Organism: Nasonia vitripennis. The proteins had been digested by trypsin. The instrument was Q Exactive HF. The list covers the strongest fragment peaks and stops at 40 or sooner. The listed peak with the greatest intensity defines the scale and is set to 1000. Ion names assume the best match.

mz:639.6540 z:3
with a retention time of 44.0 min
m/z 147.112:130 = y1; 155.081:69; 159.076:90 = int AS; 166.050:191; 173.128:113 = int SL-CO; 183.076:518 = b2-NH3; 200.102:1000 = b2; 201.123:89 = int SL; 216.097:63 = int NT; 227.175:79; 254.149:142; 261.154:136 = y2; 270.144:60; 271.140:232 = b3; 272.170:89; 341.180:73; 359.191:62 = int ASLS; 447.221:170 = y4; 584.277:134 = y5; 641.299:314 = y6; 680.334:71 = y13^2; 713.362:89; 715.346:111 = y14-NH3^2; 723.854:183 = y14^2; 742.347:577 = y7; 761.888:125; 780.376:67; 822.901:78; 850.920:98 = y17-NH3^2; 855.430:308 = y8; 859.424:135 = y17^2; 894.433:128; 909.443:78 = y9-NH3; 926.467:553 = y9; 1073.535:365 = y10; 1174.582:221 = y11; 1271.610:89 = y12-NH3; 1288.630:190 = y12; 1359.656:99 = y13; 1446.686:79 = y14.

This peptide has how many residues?
19 residues in total.

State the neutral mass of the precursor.
It comes to 1915.940 Da, via (m/z − 1.00728) × 3.

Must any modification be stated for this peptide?
Nope.

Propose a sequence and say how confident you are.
{"AQASLSANTFAITGHGENK": "firm, 99%"}

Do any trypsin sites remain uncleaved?
The peptide contains none.

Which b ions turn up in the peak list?
b2 and b3.

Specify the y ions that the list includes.
y1, y2, y4, y5, y6, y7, y8, y9, y10, y11, y12, y13, y14 and y17.